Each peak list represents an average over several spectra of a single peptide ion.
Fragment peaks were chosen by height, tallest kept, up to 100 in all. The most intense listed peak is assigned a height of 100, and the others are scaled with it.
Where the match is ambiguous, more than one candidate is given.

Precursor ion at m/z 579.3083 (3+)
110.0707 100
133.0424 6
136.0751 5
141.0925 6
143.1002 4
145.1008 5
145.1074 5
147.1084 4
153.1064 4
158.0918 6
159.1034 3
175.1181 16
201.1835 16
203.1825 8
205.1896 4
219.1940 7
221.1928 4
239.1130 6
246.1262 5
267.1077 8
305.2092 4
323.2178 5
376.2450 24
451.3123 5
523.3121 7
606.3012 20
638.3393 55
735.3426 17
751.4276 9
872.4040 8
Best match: (itraq8)-AFDLLHEGTC(cam)LR
Confidence: 99%
Not ruled out: none close
PTMs: an iTRAQ 8-plex tag on the N-terminus and carbamidomethylation on C10 | Molecular formula: C69[13C]7H122N21[15N]O22S | Calculated monoisotopic mass: 1734.9030 Da | Bonds covered: 8 of 11 | Protein: Alcohol dehydrogenase class-3 (ADH2, Q96533) | Protein positions: 361-372 | Taxon: Arabidopsis thaliana | Order not fixed by the main ion series: G8-L11
Matched peaks: {"110.07": "immonium H", "133.04": "immonium C(cam)", "158.09": "y1-NH3", "175.12": "y1", "239.11": "internal-HE-CO", "267.11": "internal-HE", "305.21": "tag ion", "376.25": "b1", "523.31": "b2", "606.30": "y5", "638.34": "b3", "735.34": "y6", "751.43": "b4", "872.40": "y7"}

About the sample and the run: Sample from Arabidopsis thaliana. The spectra were recorded with HCD fragmentation.